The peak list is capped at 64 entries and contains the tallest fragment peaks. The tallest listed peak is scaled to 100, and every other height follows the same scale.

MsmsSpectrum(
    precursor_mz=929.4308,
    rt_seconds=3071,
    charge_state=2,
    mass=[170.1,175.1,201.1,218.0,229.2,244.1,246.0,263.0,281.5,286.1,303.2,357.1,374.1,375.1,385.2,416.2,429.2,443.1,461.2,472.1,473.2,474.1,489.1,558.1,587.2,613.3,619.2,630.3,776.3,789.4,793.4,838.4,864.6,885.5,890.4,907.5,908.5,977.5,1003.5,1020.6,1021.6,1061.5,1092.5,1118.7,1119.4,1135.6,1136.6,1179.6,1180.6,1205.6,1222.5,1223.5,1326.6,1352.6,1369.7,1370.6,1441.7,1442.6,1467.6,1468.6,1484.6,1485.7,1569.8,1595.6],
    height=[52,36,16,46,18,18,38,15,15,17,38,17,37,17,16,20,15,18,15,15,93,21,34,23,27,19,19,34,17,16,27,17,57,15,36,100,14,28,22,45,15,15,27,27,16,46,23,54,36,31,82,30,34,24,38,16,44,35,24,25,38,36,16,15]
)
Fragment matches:
| m/z | ion |
|---|---|
| 175.1 | y1 |
| 218.0 | a2 |
| 246.0 | b2 |
| 286.1 | y2-NH3 |
| 303.2 | y2 |
| 357.1 | b3-NH3 |
| 374.1 | b3 |
| 416.2 | y3 |
| 461.2 | a4 |
| 472.1 | b4-NH3 |
| 473.2 | y4 |
| 474.1 | y4 isotope |
| 489.1 | b4 |
| 613.3 | y5-NH3 |
| 619.2 | b5-NH3 |
| 630.3 | y5 |
| 793.4 | y6 |
| 838.4 | b7 |
| 907.5 | y7 |
| 908.5 | y7 isotope |
| 1003.5 | y8-NH3 |
| 1020.6 | y8 |
| 1021.6 | y8 isotope |
| 1135.6 | y9 |
| 1136.6 | y9 isotope |
| 1205.6 | y10-NH3 |
| 1222.5 | y10 |
| 1223.5 | y10 isotope |
| 1352.6 | y11-NH3 |
| 1369.7 | y11 |
| 1370.6 | y11 isotope |
| 1467.6 | y12-NH3 |
| 1468.6 | y12-NH3 isotope |
| 1484.6 | y12 |
| 1485.7 | y12 isotope |
| 1595.6 | y13-NH3 |
Putative IDs:
1) NMQDFSDINYR[Deamidated]GIQR	0.90
Calculated mass: 1856.8475 Da

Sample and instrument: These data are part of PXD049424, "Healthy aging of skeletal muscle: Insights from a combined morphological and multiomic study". Sample from Homo sapiens. Sample details: material: skeletal muscle biopsy; clinical group: healthy (no neuromuscular disorder); extract: whole tissue protein lysate, tryptic digest. The protein sample was treated with trypsin for digestion. How were the spectra acquired? On Orbitrap Fusion Lumos, using HCD. MS2 resolution: low (0.5 m/z tolerance).